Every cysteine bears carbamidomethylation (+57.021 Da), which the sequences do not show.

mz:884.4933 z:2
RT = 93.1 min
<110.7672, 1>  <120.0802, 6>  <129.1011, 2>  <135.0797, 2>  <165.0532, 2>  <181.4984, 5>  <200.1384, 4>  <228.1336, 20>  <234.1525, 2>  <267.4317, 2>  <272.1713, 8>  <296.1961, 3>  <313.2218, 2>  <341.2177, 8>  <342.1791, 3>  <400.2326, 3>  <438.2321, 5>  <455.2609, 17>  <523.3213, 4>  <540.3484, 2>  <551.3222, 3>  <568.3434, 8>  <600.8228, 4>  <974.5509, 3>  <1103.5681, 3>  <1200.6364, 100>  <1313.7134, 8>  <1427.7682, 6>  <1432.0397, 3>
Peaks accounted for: 272.1713 [y2 +PR]; 974.5509 [y8]; 1200.6364 [y10 +PE]; 600.8228 [y10++]; 1313.7134 [y11 +I]; 1427.7682 [y12 +N]; 228.1336 [b2 +LN]; 341.2177 [b3 +I]; 455.2609 [b4 +N]; 568.3434 [b5 +I]; 438.2321 [b4-NH3]; 551.3222 [b5-NH3]; 200.1384 [a2]; 313.2218 [a3]; 540.3484 [a5]; 342.1791 [internal-NIN]; 120.0802 [imm F]
Interpretation: LNINIPENNTFLLPR
Match probability: 0.99
Modified residues: none | Elemental formula: C80H130N22O23 | Monoisotopic mass: 1766.9679 Da | Cleavages seen: 6 of 14 | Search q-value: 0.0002 | Measured neutral mass: 1766.972 Da

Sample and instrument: Sample from Lathyrus oleraceus. Enzyme used for proteolysis: trypsin. Spectrometer: Orbitrap Eclipse.